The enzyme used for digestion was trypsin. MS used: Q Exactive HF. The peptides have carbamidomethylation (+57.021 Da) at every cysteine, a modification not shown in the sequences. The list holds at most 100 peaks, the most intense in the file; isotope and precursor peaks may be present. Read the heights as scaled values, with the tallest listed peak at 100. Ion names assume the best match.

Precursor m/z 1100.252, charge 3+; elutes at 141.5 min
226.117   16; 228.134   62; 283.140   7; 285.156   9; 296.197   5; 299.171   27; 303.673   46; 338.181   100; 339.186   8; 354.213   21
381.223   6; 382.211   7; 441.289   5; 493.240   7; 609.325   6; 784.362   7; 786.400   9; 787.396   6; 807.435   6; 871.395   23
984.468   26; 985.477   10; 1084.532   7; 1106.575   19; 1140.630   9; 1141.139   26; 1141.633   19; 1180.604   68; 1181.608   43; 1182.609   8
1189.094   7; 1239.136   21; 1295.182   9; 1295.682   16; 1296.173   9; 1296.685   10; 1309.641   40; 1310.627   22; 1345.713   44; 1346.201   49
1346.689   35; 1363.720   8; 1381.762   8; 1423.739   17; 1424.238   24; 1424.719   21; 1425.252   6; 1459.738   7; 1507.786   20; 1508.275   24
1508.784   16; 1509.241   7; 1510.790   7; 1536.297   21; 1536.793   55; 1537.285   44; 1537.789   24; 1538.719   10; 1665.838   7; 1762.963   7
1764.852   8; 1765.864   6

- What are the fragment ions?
  y2 +YR 338.181, y6 784.362, y7 +S 871.395, y8 +L 984.468, y10 +PV 1180.604, y11 +E 1309.641, y13 +ND 1538.719, y15 +LL 1764.852, y20^2 1189.094, y22^2 +IV 1295.182, y23^2 +T 1345.713, y25^2 +GV 1423.739, y27^2 +PA 1507.786, y28^2 +G 1536.297, b2 +NI 228.134, b3 +G 285.156, b4 +P 382.211, b7 +AGV 609.325, b6-17 493.240, a4 354.213, int GPA 226.117, int GPAG 283.140, y2+i 339.186, y8+i 985.477, y10+i 1181.608, y10+2i 1182.609, y22^2+i 1295.682, y22^2+2i 1296.173, y22^2+3i 1296.685, y25^2+i 1424.238, y27^2+i 1508.275, y27^2+2i 1508.784, y28^2+i 1536.793, y28^2+2i 1537.285, y28^2+3i 1537.789, y15+i 1765.864

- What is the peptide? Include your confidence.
  NIGPAGVTIVIVREDLLNDEPVLSSMLDYR
Match probability: 0.99
Close rivals: none close

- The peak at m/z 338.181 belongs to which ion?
  Ion: y2. m/z: 338.181. Corresponds to the last 2 residues (YR), charge 1+.

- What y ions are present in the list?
  y2, y6, y7, y8, y10, y11, y13, y15, y20, y22, y23, y25, y27 and y28.

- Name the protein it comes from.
  Phosphoserine aminotransferase (serC, Q8DSV3), residues 200 to 229.

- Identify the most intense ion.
  m/z 338.181 is due to y2, that is, the last 2 residues (YR), charge 1+.